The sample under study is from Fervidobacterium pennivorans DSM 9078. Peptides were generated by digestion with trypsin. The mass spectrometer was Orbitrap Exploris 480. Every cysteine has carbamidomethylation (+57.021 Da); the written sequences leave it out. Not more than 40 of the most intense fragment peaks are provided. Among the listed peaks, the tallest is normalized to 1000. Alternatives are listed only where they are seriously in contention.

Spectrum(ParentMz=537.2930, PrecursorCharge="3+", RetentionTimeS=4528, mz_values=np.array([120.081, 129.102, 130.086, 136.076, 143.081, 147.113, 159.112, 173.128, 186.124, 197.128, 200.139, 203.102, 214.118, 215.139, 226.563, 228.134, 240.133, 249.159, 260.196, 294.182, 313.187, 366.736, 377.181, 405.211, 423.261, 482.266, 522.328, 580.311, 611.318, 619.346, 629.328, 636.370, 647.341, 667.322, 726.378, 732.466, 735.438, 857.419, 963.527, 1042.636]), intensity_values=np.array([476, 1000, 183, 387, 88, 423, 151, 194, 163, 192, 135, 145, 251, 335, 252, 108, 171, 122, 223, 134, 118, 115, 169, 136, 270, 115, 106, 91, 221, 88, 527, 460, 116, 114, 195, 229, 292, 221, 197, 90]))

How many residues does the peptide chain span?
Its length is 13 residues.

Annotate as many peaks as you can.
147.113 is y(1) +K; 260.196 is y(2) +L; 423.261 is y(3) +Y; 522.328 is y(4) +V; 636.370 is y(5) +N; 735.438 is y(6) +V; 963.527 is y(8) +PM; 482.266 is y(8)²⁺; 647.341 is b(5); 129.102 is y(1)-H2O; 130.086 is y(1)-NH3; 619.346 is y(5)-NH3; 629.328 is b(5)-H2O; 726.378 is b(6)-H2O; 857.419 is b(7)-H2O; 667.322 is b(11)-NH3²⁺; 215.139 is a(2); 186.124 is int(VN-CO); 214.118 is int(VN); 313.187 is int(VNV); 377.181 is int(NVY); 405.211 is int(EKF); 120.081 is immonium F; 136.076 is immonium Y

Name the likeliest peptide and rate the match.
1. ELEKFPMVNVYLK (firm, 99%)

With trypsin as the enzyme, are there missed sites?
Yes; the enzyme missed 1, after K4.